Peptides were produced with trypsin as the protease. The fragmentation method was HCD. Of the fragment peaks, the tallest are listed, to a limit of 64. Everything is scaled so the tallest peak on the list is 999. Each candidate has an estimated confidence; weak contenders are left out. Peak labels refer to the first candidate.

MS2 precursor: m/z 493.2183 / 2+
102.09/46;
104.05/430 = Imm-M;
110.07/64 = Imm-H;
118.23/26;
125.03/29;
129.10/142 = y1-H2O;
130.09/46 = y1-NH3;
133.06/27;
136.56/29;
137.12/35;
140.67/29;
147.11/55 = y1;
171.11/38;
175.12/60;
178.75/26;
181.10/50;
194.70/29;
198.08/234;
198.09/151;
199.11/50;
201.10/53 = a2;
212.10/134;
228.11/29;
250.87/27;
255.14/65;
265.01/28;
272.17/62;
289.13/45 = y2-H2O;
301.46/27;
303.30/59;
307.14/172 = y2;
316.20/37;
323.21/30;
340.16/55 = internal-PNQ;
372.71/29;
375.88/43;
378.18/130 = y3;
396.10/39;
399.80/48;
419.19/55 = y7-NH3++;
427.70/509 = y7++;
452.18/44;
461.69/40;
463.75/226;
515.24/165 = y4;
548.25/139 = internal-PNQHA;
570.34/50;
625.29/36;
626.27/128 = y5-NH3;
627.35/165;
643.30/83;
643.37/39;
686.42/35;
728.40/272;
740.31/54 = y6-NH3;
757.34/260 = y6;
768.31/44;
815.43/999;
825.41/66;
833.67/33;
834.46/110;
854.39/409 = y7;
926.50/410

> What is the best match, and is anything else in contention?
MPNQHAC[Carbamidomethyl]K
Confidence: 99%
Runners-up: -

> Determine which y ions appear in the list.
y1, y2, y3, y4, y6 and y7.

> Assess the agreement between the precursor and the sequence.
Using the theoretical m/z of 493.2208, one obtains an error of -5.0 ppm.